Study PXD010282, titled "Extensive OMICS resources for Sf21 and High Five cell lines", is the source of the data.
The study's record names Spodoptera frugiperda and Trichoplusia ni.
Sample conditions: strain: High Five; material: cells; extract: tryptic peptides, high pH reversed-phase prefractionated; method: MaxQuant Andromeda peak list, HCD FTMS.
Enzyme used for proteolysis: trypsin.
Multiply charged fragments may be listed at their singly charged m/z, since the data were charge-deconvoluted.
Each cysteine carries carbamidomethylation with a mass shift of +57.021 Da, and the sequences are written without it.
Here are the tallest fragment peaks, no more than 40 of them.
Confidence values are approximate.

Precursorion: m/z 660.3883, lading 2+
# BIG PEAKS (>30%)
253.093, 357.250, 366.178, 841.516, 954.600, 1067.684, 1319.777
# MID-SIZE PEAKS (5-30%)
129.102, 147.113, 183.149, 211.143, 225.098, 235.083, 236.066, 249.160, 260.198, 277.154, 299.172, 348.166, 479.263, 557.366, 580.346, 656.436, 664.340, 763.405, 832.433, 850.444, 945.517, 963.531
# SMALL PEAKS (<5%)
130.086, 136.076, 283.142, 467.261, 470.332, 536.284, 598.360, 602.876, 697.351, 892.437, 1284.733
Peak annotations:
129.102  y1-H2O
130.086  y1-NH3
147.113  y1
183.149  int(IP-CO)
211.143  int(IP)
225.098  a2
235.083  b2-H2O
253.093  b2
260.198  y2
299.172  int(LGQ)
348.166  b3-H2O
357.250  y3
366.178  b3
470.332  y4
479.263  b4
536.284  b5
557.366  y5
602.876  y11++
656.436  y6
664.340  b6
763.405  b7
832.433  b8-H2O
841.516  y8
850.444  b8
945.517  b9-H2O
954.600  y9
963.531  b9
1067.684  y10
1319.777  prec
Ranked matches:
1. DHLLGQVSIPLK (0.99)
Modified residues: none; Formula: C60H102N16O17; Monoisotopic mass: 1318.7609 Da; Error: +0.9 ppm; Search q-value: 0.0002; Residues whose order the peaks leave open: none